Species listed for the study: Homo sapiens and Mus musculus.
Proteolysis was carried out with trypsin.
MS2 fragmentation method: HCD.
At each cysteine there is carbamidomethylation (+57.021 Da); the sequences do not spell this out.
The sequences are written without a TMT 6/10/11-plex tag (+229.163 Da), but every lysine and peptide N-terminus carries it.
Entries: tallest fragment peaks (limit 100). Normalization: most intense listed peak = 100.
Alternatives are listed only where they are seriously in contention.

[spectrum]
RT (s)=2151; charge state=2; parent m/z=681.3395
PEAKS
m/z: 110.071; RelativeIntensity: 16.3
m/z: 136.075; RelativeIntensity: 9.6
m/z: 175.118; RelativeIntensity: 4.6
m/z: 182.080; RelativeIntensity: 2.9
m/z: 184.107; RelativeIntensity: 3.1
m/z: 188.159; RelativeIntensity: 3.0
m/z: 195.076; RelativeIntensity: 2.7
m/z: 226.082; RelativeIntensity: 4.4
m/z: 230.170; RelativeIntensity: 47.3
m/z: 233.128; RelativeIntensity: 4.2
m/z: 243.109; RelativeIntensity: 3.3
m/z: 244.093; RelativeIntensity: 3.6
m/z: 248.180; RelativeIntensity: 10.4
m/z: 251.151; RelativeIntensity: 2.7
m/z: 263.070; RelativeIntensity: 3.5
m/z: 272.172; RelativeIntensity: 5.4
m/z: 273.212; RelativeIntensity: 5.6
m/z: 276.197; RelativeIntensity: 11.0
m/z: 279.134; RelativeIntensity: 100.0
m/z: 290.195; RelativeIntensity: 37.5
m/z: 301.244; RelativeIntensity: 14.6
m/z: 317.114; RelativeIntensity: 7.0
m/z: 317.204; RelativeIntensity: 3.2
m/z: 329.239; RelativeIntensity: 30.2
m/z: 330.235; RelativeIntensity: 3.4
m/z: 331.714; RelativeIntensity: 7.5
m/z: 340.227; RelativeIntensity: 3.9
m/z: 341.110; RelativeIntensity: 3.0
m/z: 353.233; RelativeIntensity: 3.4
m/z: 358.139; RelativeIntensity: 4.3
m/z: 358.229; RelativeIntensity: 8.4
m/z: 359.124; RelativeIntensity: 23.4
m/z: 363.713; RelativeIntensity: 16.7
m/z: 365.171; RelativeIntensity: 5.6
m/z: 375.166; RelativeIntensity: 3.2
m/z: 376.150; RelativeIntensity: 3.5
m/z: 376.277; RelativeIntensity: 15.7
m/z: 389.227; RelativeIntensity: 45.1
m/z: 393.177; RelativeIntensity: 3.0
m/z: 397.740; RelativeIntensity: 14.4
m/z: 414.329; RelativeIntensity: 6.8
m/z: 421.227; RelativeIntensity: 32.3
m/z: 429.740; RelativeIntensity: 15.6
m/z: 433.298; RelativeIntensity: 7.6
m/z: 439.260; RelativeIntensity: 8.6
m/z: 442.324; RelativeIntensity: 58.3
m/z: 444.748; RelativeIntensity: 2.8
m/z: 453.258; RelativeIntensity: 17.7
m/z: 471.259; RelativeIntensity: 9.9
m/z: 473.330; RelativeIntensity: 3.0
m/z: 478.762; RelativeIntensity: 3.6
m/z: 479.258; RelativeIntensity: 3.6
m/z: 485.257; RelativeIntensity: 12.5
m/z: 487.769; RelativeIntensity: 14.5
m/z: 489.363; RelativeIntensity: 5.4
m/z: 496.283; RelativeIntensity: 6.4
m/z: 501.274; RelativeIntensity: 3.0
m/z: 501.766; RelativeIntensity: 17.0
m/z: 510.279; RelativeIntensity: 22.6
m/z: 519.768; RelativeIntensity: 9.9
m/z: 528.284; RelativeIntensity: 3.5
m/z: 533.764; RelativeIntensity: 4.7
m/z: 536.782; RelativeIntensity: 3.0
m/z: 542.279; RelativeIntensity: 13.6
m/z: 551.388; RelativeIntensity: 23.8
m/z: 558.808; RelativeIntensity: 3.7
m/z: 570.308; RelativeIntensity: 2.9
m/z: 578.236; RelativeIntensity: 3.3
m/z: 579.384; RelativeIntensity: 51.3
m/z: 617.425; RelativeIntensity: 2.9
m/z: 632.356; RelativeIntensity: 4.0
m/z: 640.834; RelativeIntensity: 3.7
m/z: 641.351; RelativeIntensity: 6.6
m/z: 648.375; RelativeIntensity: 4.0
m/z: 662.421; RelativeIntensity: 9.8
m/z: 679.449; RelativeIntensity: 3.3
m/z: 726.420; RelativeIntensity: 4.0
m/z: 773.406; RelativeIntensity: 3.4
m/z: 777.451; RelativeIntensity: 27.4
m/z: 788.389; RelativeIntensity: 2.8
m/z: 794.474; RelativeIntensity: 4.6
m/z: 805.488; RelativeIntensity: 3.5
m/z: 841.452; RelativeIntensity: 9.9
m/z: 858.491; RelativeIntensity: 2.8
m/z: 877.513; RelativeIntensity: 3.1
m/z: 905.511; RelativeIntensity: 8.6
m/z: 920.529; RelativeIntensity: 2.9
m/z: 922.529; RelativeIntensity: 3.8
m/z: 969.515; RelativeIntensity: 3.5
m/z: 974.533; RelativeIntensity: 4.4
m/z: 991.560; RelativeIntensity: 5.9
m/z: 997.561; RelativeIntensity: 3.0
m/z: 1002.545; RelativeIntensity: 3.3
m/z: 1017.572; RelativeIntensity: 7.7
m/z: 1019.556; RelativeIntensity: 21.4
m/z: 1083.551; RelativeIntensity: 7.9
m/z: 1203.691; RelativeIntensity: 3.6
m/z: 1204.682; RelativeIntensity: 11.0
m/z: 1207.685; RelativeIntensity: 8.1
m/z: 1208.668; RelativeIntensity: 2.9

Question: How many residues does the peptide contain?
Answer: Peptide length = 9 residues.

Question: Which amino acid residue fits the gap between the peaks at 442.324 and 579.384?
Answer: Subtraction gives 137.060, which matches the residue mass of histidine (H) (137.059).

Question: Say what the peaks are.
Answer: 110.071 (imm(H)) | 136.075 (imm(Y)) | 182.080 (y1) | 230.170 (whole tag) | 279.134 (y2) | 301.244 (a1) | 329.239 (b1) | 358.139 (int(DQN)) | 363.713 (b4++) | 375.166 (y3-H2O) | 376.150 (y3-NH3) | 393.177 (y3) | 414.329 (a2) | 421.227 (b5++) | 442.324 (b2) | 485.257 (b6++) | 533.764 (b7-NH3++) | 542.279 (b7++) | 551.388 (a3) | 579.384 (b3) | 662.421 (b4-CH4SO) | 726.420 (b4) | 777.451 (b5-CH4SO) | 841.452 (b5) | 905.511 (b6-CH4SO) | 969.515 (b6) | 1019.556 (b7-CH4SO) | 1083.551 (b7)

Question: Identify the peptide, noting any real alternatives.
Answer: VLHM[Oxidation]DQNPY - 99%

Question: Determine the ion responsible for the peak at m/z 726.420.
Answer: m/z 726.420 is b4: the first 4 residues (VLHM), charge 1+.

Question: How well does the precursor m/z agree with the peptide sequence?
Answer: Compared with the calculated m/z (681.3397), the error amounts to -0.3 ppm.

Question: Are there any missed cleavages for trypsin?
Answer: No missed cleavages.

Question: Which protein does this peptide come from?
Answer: Rab GDP dissociation inhibitor beta (Gdi2, Q61598, Mus musculus), residues 30 to 38.